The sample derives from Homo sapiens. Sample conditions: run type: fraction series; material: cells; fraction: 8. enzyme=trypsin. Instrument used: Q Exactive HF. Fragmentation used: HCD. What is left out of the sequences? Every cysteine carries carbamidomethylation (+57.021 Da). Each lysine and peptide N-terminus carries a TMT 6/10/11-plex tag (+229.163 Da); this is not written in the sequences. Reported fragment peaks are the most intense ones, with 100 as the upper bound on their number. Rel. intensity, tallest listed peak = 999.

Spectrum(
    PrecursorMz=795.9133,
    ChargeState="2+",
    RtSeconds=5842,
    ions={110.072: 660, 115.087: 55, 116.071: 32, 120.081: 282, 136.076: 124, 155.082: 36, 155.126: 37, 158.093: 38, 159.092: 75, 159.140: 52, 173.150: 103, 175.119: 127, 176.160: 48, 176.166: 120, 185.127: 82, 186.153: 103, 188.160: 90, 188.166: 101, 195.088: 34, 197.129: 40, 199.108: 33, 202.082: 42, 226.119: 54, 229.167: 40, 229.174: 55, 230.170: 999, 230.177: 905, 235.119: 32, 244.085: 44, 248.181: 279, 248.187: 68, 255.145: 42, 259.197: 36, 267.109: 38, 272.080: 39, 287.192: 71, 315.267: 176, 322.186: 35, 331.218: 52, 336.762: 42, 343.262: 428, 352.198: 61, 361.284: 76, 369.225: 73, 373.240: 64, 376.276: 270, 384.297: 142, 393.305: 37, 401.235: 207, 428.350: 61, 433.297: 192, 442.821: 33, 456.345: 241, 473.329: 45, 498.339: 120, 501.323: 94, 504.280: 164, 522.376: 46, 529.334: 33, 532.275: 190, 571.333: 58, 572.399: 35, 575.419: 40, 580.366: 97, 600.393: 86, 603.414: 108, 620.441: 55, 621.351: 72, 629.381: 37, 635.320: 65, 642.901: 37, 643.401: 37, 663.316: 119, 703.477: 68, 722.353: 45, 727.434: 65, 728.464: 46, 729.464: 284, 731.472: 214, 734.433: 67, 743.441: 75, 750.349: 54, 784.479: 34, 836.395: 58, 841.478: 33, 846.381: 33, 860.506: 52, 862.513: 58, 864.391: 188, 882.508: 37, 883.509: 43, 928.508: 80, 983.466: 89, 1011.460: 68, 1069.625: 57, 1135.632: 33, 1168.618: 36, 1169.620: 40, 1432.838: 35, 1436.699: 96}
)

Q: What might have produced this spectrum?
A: GNMMSNFFGK
Confidence: confident

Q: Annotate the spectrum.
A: y1 +K at 376.276, y2 +G at 433.297, y3 +F at 580.366, y4 +F at 727.434, y5 +N at 841.478, y6 +S at 928.508, b1 +G at 287.192, b2 +N at 401.235, b3 +M at 532.275, b4 +M at 663.316, b5 +S at 750.349, b6 +N at 864.391, b7 +F at 1011.460, b6-18 at 846.381, a1 at 259.197, a2 at 373.240, a3 at 504.280, a4 at 635.320, a5 at 722.353, a6 at 836.395, a7 at 983.466, imm(F) at 120.081, cleaved tag at 230.170

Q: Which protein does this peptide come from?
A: DNA polymerase delta subunit 3 (POLD3, Q15054), residues 232 to 241.